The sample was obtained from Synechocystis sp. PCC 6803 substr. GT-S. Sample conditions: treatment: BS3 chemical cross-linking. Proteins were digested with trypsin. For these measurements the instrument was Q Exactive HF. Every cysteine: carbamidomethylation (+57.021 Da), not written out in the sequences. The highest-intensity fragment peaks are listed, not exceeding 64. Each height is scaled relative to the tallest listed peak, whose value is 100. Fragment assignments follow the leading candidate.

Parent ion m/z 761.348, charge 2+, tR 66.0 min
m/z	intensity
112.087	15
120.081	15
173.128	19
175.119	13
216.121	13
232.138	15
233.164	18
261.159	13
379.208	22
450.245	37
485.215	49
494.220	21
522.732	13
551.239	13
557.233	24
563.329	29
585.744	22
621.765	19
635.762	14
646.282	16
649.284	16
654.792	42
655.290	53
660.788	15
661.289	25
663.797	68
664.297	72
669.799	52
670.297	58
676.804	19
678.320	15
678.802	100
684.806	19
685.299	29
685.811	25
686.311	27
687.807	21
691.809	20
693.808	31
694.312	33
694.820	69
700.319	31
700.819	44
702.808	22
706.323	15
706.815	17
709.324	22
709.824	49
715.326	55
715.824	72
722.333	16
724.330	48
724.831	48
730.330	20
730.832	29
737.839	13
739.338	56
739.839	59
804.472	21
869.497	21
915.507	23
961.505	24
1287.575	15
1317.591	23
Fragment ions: 175.119 = y(1), 232.138 = y(2), 379.208 = y(3), 450.245 = y(4), 563.329 = y(5), 804.472 = y(7), 687.807 = y(12) 2+, 261.159 = b(2), 678.802 = y(12)-H2O 2+, 233.164 = a(2), 112.087 = Imm-R-NH3, 120.081 = Imm-F
Best hit: FLSSTELQIAFGR with an iron(III) ion in place of three protons (+52.911 Da); the site is not settled, 90%
Species: Synechocystis sp.